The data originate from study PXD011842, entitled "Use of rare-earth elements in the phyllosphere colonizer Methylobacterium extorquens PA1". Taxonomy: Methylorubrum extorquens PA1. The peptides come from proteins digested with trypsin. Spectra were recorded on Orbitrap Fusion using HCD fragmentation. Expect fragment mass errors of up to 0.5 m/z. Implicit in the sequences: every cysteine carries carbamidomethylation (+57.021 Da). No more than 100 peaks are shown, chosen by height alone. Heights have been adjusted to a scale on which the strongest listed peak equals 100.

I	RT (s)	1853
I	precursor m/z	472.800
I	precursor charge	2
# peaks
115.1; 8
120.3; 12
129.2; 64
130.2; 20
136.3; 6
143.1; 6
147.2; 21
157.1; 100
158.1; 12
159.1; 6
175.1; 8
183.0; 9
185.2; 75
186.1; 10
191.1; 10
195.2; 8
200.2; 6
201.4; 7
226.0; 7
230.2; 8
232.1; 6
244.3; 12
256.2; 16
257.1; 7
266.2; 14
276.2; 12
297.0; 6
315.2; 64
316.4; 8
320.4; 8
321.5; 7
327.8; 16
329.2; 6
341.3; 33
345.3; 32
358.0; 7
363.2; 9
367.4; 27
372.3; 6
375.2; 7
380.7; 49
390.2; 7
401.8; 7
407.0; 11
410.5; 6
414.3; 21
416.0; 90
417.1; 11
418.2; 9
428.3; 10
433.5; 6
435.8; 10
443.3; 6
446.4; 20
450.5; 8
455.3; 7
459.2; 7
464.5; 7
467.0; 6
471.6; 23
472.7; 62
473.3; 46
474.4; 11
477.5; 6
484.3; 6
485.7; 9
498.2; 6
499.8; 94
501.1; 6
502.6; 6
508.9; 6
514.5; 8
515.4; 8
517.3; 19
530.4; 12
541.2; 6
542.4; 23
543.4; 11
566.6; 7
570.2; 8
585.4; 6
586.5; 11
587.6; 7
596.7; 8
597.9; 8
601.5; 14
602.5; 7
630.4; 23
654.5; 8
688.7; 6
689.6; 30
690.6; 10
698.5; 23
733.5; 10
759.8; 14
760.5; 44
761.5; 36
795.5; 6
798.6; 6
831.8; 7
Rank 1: LAAFKVPAK - 0.99
Mods: none
Elemental formula: C46H77N11O10
Calculated mass: 943.5855 Da
Matched intensity: 36%
Bond coverage: 6 of 8
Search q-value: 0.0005
Order taken from the database: L1-A2, P7-A8
Ion assignments: 157.1 a2, 185.2 b2, 315.2 y3, 129.2 y1-H2O, 380.7 y7²⁺, 760.5 y7, 345.3 y6²⁺, 689.6 y6, 542.4 y5, 630.4 b6, 414.3 y4, 147.2 y1, 256.2 b3, 543.4 y5 isotope, 690.6 y6 isotope, 200.2 y2-H2O, 798.6 b8